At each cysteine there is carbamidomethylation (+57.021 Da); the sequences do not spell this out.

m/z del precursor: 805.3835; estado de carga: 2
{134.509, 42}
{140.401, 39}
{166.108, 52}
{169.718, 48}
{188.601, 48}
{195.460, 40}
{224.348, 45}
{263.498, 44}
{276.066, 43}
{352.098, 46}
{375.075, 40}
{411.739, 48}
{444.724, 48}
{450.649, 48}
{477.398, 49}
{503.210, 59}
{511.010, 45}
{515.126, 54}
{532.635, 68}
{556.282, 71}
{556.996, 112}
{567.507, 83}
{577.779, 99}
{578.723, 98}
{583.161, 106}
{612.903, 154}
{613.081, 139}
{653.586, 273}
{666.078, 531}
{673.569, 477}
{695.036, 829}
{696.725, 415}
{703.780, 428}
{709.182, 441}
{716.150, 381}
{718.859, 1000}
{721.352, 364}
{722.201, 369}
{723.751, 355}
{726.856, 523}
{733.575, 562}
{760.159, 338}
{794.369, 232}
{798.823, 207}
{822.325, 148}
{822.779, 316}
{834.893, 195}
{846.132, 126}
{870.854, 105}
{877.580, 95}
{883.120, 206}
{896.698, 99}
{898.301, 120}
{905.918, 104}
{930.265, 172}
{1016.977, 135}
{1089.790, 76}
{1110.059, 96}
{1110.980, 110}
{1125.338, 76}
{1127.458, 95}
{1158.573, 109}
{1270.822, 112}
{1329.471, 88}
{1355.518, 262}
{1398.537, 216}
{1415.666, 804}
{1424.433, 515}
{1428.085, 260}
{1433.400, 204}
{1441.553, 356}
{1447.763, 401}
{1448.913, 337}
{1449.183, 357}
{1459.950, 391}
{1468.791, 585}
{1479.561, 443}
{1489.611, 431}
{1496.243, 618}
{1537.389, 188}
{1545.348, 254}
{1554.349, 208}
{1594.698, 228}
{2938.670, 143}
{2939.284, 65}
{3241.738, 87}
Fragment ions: nothing assigned
Proposed sequence: no peptide assigned

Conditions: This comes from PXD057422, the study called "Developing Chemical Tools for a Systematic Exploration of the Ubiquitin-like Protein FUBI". Organism: Homo sapiens. Sample conditions: strain: HEK293T; material: cell lysate pulldown; extract: neutravidin affinity pulldown. Peptides were generated by digestion with trypsin. Spectrometer: Orbitrap Exploris 480. Processing: isotope clusters collapsed and converted to charge 1; other peaks left as measured.